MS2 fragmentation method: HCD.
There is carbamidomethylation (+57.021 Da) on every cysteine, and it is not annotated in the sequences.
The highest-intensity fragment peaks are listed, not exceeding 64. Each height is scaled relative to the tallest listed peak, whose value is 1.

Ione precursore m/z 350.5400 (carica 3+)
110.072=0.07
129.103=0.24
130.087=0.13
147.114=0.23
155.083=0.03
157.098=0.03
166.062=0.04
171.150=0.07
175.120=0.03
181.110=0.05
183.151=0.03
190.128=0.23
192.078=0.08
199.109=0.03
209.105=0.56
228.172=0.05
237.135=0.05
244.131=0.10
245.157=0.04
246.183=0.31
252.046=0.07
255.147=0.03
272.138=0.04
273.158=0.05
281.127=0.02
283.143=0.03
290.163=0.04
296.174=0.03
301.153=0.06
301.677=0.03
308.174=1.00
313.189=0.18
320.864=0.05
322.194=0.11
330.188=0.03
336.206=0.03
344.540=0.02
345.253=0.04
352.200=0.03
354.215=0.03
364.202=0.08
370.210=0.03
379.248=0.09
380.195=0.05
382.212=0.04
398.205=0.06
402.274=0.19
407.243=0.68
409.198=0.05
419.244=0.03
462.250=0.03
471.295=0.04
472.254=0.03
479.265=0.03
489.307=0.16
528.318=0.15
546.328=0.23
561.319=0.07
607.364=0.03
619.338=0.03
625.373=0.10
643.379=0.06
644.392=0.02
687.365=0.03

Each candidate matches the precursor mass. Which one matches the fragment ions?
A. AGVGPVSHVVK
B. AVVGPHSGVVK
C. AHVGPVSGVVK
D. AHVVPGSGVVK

Option D.

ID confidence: very likely, 90%
Annotated peaks: 110.072 imm H; 129.103 y1-H2O; 130.087 y1-NH3; 147.114 y1; 155.083 internal-PG; 157.098 internal-GV; 181.110 a2; 209.105 b2; 228.172 y2-H2O; 237.135 internal-HV; 244.131 internal-SGV; 245.157 y5++; 246.183 y2; 290.163 b3-H2O; 301.153 internal-GSGV; 308.174 b3; 313.189 y7-H2O++; 322.194 y7++; 336.206 internal-HVV; 344.540 precursor-H2O+++; 345.253 y3; 379.248 a4; 398.205 internal-PGSGV; 402.274 y4; 407.243 b4; 471.295 y5-H2O; 489.307 y5; 528.318 y6-H2O; 546.328 y6; 561.319 b6; 625.373 y7-H2O; 643.379 y7; 687.365 b8-H2O